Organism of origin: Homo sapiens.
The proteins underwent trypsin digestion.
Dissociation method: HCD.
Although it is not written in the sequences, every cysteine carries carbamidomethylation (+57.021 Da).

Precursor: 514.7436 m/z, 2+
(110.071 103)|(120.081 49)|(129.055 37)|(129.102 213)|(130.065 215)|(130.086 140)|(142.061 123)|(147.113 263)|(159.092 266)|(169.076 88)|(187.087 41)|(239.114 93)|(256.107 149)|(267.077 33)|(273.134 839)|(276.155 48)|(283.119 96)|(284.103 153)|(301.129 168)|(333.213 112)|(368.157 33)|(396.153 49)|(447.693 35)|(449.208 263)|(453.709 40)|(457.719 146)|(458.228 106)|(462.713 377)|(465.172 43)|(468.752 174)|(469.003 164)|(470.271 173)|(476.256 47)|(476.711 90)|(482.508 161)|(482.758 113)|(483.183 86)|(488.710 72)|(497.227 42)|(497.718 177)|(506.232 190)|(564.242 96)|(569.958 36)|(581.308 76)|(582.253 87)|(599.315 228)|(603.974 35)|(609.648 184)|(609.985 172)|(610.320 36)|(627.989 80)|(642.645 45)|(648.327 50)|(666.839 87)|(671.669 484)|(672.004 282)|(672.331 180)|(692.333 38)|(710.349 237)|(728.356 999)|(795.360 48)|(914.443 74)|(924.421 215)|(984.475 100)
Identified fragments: 110.071 = H immonium, 129.102 = y1-H2O, 130.086 = y1-NH3, 147.113 = y1, 159.092 = W immonium, 273.134 = a2, 283.119 = b2-H2O, 284.103 = b2-NH3, 301.129 = b2, 333.213 = y3, 396.153 = internal-EEH, 449.208 = y7-NH3^2, 457.719 = y7^2, 470.271 = y4, 483.183 = internal-EEHS, 506.232 = precursor-NH3^2, 581.308 = y5-H2O, 599.315 = y5, 710.349 = y6-H2O, 728.356 = y6, 914.443 = y7
Candidate: NWEEHSVK, probability 0.99
Chemical formula: C45H65N13O15 | Explained intensity: 50% | Cleavages seen: 6 of 7 | Protein match: Zinc finger protein 556 (ZNF556, Q9HAH1) | Taxon: Homo sapiens | Stretches of unproven order: S6-V7